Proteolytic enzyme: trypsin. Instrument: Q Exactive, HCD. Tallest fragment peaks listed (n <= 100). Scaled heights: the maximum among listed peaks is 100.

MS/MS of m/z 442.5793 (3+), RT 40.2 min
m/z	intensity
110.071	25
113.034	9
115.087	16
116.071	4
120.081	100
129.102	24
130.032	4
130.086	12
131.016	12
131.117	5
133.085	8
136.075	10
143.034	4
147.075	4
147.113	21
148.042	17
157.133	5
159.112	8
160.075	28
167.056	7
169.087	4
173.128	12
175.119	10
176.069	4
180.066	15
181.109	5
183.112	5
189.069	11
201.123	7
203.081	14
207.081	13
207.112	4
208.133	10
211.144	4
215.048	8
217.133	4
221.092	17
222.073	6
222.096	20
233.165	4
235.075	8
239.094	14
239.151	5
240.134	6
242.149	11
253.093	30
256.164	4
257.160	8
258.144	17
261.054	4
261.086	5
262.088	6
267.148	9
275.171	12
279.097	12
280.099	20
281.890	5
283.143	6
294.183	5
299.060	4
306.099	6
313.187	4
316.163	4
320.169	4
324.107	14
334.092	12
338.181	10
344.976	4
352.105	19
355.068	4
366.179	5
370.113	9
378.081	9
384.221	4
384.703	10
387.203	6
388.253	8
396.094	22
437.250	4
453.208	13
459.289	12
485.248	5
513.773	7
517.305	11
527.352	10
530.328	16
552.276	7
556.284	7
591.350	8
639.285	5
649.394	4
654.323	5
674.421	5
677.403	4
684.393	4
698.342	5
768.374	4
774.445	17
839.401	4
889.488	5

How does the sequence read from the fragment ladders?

The neutral mass calculated from the precursor m/z 442.5793 and charge 3+ is 1324.716 Da.

y ladder, read from the C-terminal end, beginning with water plus a proton (19.018):
y1 147.113: +128.095 = K
y2 275.171: +128.058 = Q
y3 388.253: +113.082 = L/I
y4 459.289: +71.036 = A
y5 530.328: +71.039 = A
y6 677.403: +147.075 = F
y7 774.445: +97.042 = P
y8 889.488: +115.043 = D
What is left from the last y ion to MH+: 436.24 = a gap that this step does not resolve

Start at 1.007 (a proton) and follow the b series from the N-terminus:
b? 437.250: +436.243 = a gap that this step does not resolve
b? 552.276: +115.026 = D

That gives [436.243]DPFAALQK; these steps do not settle the rest. Any L could be I.

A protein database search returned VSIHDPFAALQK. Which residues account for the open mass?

436.243: VSIH, 436.243 by calculation
Whole peptide: calculated 1324.714 Da, measured 1324.716.

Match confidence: 99%
Fragment ions:
  110.07 imm H
  120.08 imm F
  129.10 y1-H2O+
  130.09 y1-NH3+
  147.11 y1+
  159.11 a2+
  256.16 int(AAL)
  257.16 y5-NH3++
  258.14 y2-NH3+
  275.17 y2+
  313.19 int(ALQ)
  316.16 b6-H2O++
  320.17 int(SIH-H2O)
  338.18 int(SIH)
  366.18 int(IHD)
  384.22 int(AALQ)
  387.20 int(PFAA)
  388.25 y3+
  437.25 b4+
  453.21 int(SIHD)
  459.29 y4+
  513.77 y9++
  530.33 y5+
  552.28 b5+
  677.40 y6+
  774.45 y7+
  889.49 y8+